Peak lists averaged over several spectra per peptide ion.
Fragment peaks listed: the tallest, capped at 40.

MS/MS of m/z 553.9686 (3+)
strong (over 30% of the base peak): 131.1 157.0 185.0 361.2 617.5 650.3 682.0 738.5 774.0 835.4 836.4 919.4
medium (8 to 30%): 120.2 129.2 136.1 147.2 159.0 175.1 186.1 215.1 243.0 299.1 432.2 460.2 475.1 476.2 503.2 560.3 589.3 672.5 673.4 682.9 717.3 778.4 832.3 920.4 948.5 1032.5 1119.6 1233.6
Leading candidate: IAIENSLSDKLDSVR
Match confidence: 99%
Other possibilities: n/a
Modifications: none
Molecular formula: C70H122N20O26
Calculated mass: 1658.8839 Da
Intensity explained: 56%
Peak assignments: 682.0 y12++, 738.5 y13++, 157.0 a2 or y1-H2O, 774.0 y14++, 361.2 y3, 919.4 y8, 617.5 y11++, 185.0 b2, 650.3 b12++, 920.4 y8 iso1, 175.1 y1, 717.3 y6, 589.3 y5, 832.3 y7, 476.2 y4, 1119.6 y10, 560.3 y10++, 1032.5 y9, 460.2 y8++, 1233.6 y11

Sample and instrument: The sample was sourced from Zea mays. The data were collected using HCD fragmentation. Expect fragment mass errors of up to 0.5 m/z.